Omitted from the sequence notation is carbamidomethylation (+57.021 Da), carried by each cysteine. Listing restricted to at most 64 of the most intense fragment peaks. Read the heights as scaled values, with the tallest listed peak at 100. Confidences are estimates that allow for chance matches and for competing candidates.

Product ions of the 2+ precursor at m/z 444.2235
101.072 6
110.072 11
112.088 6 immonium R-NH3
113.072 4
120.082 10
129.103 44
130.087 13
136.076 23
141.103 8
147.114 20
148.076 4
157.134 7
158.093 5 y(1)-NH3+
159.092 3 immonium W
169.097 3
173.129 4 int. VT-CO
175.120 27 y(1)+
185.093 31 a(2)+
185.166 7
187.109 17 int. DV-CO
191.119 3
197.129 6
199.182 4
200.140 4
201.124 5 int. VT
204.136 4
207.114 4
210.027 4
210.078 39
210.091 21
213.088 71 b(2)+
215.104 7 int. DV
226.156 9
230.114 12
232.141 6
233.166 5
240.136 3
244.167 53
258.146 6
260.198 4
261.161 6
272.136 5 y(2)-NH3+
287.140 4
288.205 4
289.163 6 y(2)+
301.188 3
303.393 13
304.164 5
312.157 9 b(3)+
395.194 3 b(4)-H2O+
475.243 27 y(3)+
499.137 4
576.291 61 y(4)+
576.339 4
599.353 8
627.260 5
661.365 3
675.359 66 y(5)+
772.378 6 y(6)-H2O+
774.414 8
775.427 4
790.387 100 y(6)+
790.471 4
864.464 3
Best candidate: PDVTWNR (99%)
Elemental formula: C39H58N12O12
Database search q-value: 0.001
Protein: GEO09626p1 (ND-MLRQ, Q8SYJ2)
Residues: 41-47
Taxon: Drosophila melanogaster
Precursor neutral mass: 886.432 Da
Specificity: one end was not made by the enzyme

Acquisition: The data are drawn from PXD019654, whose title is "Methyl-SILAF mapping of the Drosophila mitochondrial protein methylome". Sample organism: Drosophila melanogaster. Digestion of the proteins employed trypsin. Spectra were acquired by HCD fragmentation.